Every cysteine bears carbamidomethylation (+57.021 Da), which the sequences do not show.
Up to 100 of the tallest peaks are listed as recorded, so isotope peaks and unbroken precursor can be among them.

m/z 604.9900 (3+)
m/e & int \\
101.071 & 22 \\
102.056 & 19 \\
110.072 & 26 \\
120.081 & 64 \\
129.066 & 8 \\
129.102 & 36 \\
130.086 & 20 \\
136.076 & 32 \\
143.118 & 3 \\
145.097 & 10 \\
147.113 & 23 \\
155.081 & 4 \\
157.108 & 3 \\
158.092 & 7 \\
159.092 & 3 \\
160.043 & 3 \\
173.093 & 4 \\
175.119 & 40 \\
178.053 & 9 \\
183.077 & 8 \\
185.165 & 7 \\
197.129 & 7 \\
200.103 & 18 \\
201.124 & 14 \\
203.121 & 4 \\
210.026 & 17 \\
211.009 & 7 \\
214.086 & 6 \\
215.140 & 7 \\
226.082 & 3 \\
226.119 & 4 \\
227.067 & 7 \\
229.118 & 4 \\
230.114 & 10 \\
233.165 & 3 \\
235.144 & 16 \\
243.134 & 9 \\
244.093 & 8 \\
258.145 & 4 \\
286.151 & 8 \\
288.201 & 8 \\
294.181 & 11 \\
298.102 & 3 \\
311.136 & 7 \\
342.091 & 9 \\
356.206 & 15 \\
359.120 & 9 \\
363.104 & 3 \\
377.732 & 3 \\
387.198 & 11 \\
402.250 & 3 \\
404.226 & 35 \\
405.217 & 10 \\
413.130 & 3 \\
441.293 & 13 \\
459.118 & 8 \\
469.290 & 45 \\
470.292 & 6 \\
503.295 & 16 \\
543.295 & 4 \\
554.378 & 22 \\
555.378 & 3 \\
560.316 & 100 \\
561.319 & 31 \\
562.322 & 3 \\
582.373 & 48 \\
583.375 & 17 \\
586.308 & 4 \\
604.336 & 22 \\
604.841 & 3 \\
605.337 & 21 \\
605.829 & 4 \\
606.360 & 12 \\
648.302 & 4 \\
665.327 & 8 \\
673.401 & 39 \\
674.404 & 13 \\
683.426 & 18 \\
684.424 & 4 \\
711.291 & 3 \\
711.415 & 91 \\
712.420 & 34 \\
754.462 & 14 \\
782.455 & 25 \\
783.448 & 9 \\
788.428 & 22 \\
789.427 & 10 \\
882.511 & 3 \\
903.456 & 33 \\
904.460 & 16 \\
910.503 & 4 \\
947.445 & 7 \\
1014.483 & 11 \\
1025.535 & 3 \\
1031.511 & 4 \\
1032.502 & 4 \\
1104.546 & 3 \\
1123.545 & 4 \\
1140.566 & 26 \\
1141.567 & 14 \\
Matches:
  RQALLEAQDDLGVTQR, 99%
PTMs: none
Protein: Dynein axonemal heavy chain 1 (DNAH1, Q9P2D7)
Position in protein: 3057-3072
Peaks accounted for: 560.316 y5, 711.415 b6, 582.373 b5, 469.290 b4, 175.119 y1, 673.401 y6, 404.226 y3, 712.420 b6+i, 903.456 y8, 561.319 y5+i, 1140.566 b10, 782.455 b7, 788.428 y7, 101.071 imm(Q), 554.378 a5, 102.056 imm(E), 200.103 int(QA), 683.426 a6, 583.375 b5+i, 904.460 y8+i, 503.295 y4, 356.206 b3, 1141.567 b10+i, 201.124 int(VT), 754.462 a7, 674.404 y6+i, 441.293 a4, 387.198 y3-NH3, 1014.483 y9-NH3, 789.427 y7+i, 230.114 int(TQ), 243.134 int(LE), 359.120 int(QDD), 286.151 y2-NH3, 244.093 int(QD), 158.092 y1-NH3, 215.140 int(LE-CO), 470.292 b4+i, 1031.511 y9, 684.424 a6+i, 1123.545 b10-NH3, 258.145 int(GVT), 229.118 int(DL), 543.295 y5-NH3, 157.108 y1-H2O, 555.378 a5+i, 562.322 y5+2i, 1025.535 b9

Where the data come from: The sample was obtained from Homo sapiens. Conditions of this sample: material: ejaculated spermatozoa. The sample was digested using trypsin. Fragmented by HCD.